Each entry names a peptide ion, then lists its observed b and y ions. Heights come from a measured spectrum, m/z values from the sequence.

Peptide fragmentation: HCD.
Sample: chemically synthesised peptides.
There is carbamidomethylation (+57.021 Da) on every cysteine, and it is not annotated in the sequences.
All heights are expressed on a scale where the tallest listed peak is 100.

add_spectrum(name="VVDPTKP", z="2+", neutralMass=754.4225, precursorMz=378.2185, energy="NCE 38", peaks={244.166: (100, "y2"), 116.071: (76, "y1"), 199.144: (47, "b2"), 442.266: (45, "y4"), 345.213: (29, "y3"), 221.637: (27, "y4 2+"), 314.171: (9, "b3")})

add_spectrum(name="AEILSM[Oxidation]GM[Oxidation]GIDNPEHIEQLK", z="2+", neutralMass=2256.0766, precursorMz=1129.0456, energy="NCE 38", peaks={201.087: (100, "b2"), 314.171: (71, "b3"), 993.536: (45, "y8"), 767.441: (34, "y6"), 517.298: (30, "y4"), 630.382: (16, "y5"), 1222.606: (16, "y10"), 260.197: (15, "y2"), 1107.579: (14, "y9"), 388.255: (13, "y3"), 1392.712: (7, "y12"), 147.113: (6, "y1"), 427.255: (5, "b4")})

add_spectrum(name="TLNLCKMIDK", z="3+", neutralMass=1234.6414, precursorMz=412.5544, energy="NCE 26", peaks={511.262: (100, "y8 2+"), 567.804: (39, "y9 2+"), 794.390: (35, "y6"), 454.241: (25, "y7 2+"), 147.113: (23, "y1"), 215.139: (18, "b2"), 262.140: (17, "y2"), 506.264: (16, "y4"), 397.699: (11, "y6 2+"), 634.359: (11, "y5"), 375.224: (9, "y3"), 907.474: (7, "y7"), 329.182: (3, "b3"), 1021.517: (1, "y8")})